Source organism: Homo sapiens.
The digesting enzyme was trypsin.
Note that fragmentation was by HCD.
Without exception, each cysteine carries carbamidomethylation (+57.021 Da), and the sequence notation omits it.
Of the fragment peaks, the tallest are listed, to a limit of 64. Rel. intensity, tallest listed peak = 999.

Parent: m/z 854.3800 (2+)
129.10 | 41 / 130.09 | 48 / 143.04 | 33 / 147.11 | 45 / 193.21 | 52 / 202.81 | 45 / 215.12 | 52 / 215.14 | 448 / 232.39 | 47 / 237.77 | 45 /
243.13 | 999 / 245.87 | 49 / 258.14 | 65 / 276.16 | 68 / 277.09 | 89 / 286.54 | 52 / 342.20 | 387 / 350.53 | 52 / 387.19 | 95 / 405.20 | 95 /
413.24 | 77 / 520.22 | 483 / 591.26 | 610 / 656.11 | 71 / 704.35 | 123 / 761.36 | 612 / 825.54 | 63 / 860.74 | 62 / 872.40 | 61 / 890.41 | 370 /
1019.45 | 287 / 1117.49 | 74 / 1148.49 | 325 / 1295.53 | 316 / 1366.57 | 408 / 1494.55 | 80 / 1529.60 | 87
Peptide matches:
#1 LEVAM[+15.9949]EEEGLADEEK - 90%
Modifications: oxidation on M5
Molecular formula: C70H114N16O31S
Error: -6.0 ppm
Intensity explained: 89%
Cleavages seen: 13 of 14
From protein: Serine/threonine-protein kinase 38-like (STK38L, Q9Y2H1)
Protein positions: 49-63
Organism: Homo sapiens
Precursor neutral mass: 1706.745 Da
Residues the ladder does not order: L1-E2
Matched peaks:
147.11 → y1
276.16 → y2
405.20 → y3
520.22 → y4
591.26 → y5
704.35 → y6
761.36 → y7
890.41 → y8
1019.45 → y9
1148.49 → y10
1295.53 → y11
1366.57 → y12
243.13 → b2
342.20 → b3
413.24 → b4
1117.49 → b10
129.10 → y1-H2O
130.09 → y1-NH3
258.14 → y2-H2O
387.19 → y3-H2O
872.40 → y8-H2O
215.14 → a2
277.09 → int. M[+15.9949]E